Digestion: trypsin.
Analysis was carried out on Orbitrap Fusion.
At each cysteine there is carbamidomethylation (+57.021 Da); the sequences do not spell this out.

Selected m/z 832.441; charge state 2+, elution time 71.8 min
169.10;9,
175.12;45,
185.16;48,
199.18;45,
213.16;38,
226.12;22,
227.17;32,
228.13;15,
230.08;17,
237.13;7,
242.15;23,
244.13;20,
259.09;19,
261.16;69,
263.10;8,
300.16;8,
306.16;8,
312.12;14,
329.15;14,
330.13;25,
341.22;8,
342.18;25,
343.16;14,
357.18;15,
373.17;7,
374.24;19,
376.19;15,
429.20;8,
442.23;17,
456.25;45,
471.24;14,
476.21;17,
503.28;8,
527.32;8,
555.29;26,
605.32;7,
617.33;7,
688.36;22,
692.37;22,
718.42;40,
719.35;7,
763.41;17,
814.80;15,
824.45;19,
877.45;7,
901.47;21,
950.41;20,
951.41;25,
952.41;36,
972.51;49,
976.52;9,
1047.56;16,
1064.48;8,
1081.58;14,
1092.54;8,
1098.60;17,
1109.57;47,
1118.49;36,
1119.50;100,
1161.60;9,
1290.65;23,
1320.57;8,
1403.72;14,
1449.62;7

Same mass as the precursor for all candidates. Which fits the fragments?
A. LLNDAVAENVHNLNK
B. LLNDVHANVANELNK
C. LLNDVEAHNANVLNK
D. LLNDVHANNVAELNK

Candidate B. Matches (b and y ions) = 8 for A, 21 for B, 10 for C and 17 for D.

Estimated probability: 0.99
Labelled peaks: 261.16 y2 +NK; 374.24 y3 +L; 503.28 y4 +E; 617.33 y5 +N; 688.36 y6 +A; 901.47 y8 +NV; 972.51 y9 +A; 1109.57 y10 +H; 555.29 y10(2+); 719.35 y13(2+) +NDV; 227.17 b2 +LL; 341.22 b3 +N; 456.25 b4 +D; 692.37 b6 +VH; 763.41 b7 +A; 877.45 b8 +N; 976.52 b9 +V; 1047.56 b10 +A; 1161.60 b11 +N; 1290.65 b12 +E; 1403.72 b13 +L; 244.13 y2-17; 442.23 y8-18(2+); 1092.54 y10-17; 199.18 a2; 228.13 LN internal; 230.08 ND internal; 237.13 VH internal; 329.15 NDV internal; 343.16 LND internal; 357.18 NEL internal